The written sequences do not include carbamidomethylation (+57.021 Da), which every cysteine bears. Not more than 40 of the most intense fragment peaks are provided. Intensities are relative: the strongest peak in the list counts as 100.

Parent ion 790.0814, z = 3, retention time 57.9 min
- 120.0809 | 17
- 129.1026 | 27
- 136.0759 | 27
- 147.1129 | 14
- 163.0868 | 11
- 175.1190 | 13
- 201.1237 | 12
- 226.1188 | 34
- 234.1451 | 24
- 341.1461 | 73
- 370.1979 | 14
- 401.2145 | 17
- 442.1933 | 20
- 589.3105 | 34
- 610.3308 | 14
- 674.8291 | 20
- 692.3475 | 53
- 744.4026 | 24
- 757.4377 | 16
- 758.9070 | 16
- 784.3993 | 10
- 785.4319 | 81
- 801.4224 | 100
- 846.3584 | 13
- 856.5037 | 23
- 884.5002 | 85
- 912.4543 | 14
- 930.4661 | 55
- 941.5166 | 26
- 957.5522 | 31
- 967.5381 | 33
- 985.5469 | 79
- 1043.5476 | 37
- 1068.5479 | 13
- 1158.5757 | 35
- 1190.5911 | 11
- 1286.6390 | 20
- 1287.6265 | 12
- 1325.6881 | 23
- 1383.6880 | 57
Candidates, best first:
1. [Carbamyl]-FLREPVVTPQDLEGPGRAESK: high, 99%
PTMs: carbamylation on the N-terminus
Elemental formula: C103H166N30O34
Calculated mass: 2367.2183 Da
Bonds covered: 12 of 20
Protein match: Microtubule-associated protein 1S (MAP1S, Q66K74)
Position in protein: 453-473
Protein's organism: Homo sapiens
Precursor neutral mass: 2367.222 Da
Stretches of unproven order: F1-E4, P5-V6, P15-E19
Interpreted peaks: 120.0809 is F immonium; 129.1026 is y1-H2O; 147.1129 is y1; 163.0868 is a1; 201.1237 is internal VT; 226.1188 is internal PQ; 234.1451 is y2; 341.1461 is internal PQD; 401.2145 is y8^2; 442.1933 is internal TPQD; 589.3105 is b4; 692.3475 is y13^2; 744.4026 is y7; 757.4377 is a6; 785.4319 is b6; 801.4224 is y8; 856.5037 is a7; 884.5002 is b7; 912.4543 is y9-H2O; 930.4661 is y9; 957.5522 is a8; 967.5381 is b8-H2O; 985.5469 is b8; 1043.5476 is y10; 1158.5757 is y11; 1286.6390 is y12; 1325.6881 is b11; 1383.6880 is y13

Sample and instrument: The sample material stems from Homo sapiens. Experimental condition: clinical group: histologically normal; time: adult; material: natural killer cells; extract: basic reversed-phase peptide fractionation; method: basic reversed-phase fractionation, LTQ Orbitrap Elite; fraction: 07. The protease here was trypsin. The technique used to fragment the peptides was HCD.